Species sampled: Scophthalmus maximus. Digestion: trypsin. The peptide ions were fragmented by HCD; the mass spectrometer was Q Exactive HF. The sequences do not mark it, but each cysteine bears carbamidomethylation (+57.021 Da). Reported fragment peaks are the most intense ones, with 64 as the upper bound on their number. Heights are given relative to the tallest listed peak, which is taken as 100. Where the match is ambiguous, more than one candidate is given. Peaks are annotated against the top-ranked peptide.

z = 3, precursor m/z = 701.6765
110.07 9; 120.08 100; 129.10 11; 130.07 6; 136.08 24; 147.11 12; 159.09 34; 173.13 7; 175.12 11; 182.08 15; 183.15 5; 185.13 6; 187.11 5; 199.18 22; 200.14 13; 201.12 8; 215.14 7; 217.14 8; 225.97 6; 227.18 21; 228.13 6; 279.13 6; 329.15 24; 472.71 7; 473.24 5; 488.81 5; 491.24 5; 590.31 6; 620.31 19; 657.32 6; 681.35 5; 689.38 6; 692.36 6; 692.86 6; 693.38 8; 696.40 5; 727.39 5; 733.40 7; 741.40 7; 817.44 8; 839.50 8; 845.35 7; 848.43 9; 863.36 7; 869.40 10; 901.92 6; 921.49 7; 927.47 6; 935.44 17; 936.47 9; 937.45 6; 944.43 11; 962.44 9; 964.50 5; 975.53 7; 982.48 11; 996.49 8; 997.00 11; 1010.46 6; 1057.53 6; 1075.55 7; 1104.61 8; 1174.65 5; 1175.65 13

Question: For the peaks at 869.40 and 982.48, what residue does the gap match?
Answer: The peaks are 113.08 apart, matching leucine or isoleucine (L/I) with residue mass 113.08.

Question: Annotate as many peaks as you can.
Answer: y1 +R = 175.12 | y4 +NSP = 473.24 | y5 +F = 620.31 | y6 +I = 733.40 | y7 +D = 848.43 | y8 +S = 935.44 | b2 +NL = 228.13 | b7 = 869.40 | b8 +L = 982.48 | a2 = 200.14 | H immonium = 110.07 | F immonium = 120.08 | W immonium = 159.09

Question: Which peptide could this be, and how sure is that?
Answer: NLPHMFELWSDIFNSPR
Probability: 0.99

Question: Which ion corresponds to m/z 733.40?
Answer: That's y6 at m/z 733.40, in other words the last 6 residues (IFNSPR), charge 1+.